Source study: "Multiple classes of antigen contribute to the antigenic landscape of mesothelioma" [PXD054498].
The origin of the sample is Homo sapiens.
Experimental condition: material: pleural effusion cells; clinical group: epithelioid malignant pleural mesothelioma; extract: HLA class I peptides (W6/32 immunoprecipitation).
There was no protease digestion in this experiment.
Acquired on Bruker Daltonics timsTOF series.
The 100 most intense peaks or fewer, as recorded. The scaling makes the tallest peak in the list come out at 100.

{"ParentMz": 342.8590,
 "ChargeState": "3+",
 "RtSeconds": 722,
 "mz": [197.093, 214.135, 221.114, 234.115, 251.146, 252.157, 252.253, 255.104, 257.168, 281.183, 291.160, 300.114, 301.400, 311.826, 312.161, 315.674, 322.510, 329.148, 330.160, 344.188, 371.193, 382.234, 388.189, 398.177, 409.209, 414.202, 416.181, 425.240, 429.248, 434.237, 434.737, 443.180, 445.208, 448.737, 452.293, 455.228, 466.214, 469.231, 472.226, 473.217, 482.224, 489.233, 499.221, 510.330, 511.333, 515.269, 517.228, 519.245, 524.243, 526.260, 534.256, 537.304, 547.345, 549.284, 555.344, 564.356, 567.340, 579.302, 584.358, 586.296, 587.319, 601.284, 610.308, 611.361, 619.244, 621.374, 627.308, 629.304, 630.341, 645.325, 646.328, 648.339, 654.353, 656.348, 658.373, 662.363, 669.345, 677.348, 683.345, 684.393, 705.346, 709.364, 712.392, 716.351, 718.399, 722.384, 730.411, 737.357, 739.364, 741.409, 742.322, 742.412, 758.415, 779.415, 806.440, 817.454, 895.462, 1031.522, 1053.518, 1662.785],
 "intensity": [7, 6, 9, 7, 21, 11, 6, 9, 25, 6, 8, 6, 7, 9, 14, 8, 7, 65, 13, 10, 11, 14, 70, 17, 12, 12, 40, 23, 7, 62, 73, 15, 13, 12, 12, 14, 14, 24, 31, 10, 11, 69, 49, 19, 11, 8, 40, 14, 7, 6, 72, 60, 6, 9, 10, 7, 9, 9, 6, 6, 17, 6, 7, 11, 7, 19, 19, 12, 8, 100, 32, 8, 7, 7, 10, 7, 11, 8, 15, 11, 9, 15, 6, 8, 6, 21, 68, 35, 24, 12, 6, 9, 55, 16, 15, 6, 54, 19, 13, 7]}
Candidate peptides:
* GRDSTKLHL [99%]
Modified residues: none; Molecular formula: C43H75N15O14; Calculated monoisotopic mass: 1025.5618 Da; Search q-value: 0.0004; Protein: 5-azacytidine-induced protein 2 (AZI2, Q9H6S1); Position in protein: 267-275; Protein's organism: Homo sapiens; Order not shown by the fragments: G1-R2
Fragment ions: y3+ 382.234, y4+ 510.330, y5+ 611.361, b2+ 214.135, b3+ 329.148, b4+ 416.181, b5+ 517.228, b6+ 645.325, b7+ 758.415, b8+ 895.462, y2-H2O+ 251.146, b2-NH3+ 197.093, b4-H2O+ 398.177, b5-H2O+ 499.221, b6-H2O+ 627.308, b7-NH3++ 371.193, a4+ 388.189, a5+ 489.233, a7+ 730.411, y4+ M+1 511.333, b6+ M+1 646.328